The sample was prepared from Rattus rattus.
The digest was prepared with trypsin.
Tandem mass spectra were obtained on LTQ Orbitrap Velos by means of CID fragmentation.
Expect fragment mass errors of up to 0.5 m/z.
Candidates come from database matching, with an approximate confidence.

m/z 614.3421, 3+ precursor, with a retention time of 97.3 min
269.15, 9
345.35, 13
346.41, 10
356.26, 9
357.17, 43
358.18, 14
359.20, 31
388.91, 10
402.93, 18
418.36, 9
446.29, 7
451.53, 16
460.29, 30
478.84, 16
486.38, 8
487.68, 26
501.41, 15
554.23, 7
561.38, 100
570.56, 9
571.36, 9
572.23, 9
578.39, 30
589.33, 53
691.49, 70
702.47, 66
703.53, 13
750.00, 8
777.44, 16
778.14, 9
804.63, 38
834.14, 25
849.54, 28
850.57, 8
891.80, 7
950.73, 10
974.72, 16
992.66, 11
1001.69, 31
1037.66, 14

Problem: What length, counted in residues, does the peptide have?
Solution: 13 residues in total.

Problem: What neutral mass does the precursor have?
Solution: Take the m/z, subtract 1.00728, multiply what remains by 3, and you get 1840.004 Da.

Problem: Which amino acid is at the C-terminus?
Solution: Arginine (R).

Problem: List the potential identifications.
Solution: (itraq8)-LC(cam)LISTFLEDGIR
Confidence in the match: 0.99

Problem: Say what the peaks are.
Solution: b7-H2O²⁺ = 561.38 | b3 or b9²⁺ = 691.49 | y6 = 702.47 | y5 = 589.33 | b4 = 804.63 | y4 = 460.29 | b2 = 578.39 | y7 = 849.54 | b12²⁺ = 834.14 | b4²⁺ = 402.93 | b11²⁺ = 777.44 | y9 = 1037.66 | y3 = 345.35 | y6+i = 703.53 | b6 = 992.66 | b7²⁺ = 570.56 | b1 = 418.36 | y7+i = 850.57 | b5²⁺ = 446.29 | b5 = 891.80